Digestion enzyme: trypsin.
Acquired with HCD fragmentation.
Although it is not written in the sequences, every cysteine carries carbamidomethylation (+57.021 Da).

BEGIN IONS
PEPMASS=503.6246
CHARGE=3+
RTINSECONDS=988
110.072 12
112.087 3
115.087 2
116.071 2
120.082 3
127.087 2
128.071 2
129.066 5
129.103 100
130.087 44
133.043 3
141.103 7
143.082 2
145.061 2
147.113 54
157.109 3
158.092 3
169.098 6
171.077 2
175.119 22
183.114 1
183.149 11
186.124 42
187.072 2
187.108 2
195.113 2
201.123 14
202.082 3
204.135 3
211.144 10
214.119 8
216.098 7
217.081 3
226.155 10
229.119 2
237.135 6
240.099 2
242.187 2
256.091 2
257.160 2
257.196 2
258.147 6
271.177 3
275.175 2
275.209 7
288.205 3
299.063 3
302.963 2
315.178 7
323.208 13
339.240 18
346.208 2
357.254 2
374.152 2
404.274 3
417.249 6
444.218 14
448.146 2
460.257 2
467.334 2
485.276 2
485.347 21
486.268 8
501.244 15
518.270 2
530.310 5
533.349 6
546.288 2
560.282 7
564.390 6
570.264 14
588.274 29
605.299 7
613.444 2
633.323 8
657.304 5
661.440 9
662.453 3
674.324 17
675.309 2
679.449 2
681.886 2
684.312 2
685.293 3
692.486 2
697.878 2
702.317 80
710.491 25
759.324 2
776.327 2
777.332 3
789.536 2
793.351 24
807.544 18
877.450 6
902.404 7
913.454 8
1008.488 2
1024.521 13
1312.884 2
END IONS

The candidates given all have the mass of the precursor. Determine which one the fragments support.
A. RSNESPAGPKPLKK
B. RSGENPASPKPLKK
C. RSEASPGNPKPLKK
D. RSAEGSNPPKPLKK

D, RSAEGSNPPKPLKK. Matched fragment ions of the b and y series: 7 for A, 7 for B, 8 for C and 15 for D.

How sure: confident
Fragment assignments:
112.087: immonium R-NH3
129.103: y1-H2O
130.087: y1-NH3
147.113: y1
158.092: b3++
257.196: y2-H2O
275.209: y2
315.178: b3
323.208: int(PPK)
339.240: int(KPL)
404.274: y7++
444.218: b4
467.334: y4-H2O
485.347: y4
501.244: b5
533.349: int(PPKPL)
560.282: a6
564.390: int(PKPLK)
570.264: b6-H2O
588.274: b6
613.444: y5
661.440: int(PPKPLK)
674.324: a7
681.886: b13++
684.312: b7-H2O
685.293: b7-NH3
702.317: b7
710.491: y6
807.544: y7
1024.521: b10